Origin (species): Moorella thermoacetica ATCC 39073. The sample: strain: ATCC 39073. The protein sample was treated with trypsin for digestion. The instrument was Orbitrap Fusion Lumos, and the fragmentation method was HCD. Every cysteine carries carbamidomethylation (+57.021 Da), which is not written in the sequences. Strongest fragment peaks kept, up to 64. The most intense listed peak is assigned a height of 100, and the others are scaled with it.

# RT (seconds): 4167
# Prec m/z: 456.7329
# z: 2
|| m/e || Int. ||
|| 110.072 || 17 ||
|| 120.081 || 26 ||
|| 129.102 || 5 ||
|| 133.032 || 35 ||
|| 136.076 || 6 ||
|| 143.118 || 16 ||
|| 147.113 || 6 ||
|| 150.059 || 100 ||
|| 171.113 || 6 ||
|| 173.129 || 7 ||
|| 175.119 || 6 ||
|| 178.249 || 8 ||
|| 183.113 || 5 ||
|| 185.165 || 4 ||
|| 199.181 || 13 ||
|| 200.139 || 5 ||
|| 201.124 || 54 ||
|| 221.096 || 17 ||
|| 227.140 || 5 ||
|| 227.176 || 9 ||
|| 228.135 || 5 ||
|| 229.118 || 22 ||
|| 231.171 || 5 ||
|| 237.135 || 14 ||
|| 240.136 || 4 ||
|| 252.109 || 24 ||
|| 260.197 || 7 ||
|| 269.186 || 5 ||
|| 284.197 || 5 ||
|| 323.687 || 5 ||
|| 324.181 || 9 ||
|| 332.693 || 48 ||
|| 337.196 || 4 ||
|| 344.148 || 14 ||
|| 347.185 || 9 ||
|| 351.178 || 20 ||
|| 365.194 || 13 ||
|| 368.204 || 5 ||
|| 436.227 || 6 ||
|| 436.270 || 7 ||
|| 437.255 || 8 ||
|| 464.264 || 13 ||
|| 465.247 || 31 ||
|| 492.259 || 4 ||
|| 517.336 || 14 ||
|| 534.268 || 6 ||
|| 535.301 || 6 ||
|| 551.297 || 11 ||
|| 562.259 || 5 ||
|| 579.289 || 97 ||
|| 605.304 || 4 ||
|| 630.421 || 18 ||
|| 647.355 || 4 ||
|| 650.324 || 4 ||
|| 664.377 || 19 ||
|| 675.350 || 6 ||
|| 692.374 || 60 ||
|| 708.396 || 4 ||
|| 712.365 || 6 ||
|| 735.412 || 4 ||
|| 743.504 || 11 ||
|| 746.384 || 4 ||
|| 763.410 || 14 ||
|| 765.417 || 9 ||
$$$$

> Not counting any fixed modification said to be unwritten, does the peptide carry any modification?
Nope.

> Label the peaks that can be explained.
150.06	y1 +M
221.10	y2 +A
229.12	b2 +DL
465.25	b4 +VH
579.29	b5 +N
692.37	b6 +L
763.41	b7 +A
562.26	b5-NH3
675.35	b6-NH3
746.38	b7-NH3
201.12	a2
437.26	a4
551.30	a5
664.38	a6
735.41	a7
200.14	internal-NL-CO
228.14	internal-NL
237.14	internal-VH
252.11	internal-HN
351.18	internal-VHN
365.19	internal-HNL
464.26	internal-LVHN
110.07	immonium H

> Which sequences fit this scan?
DLVHNLAM
P(correct): 0.98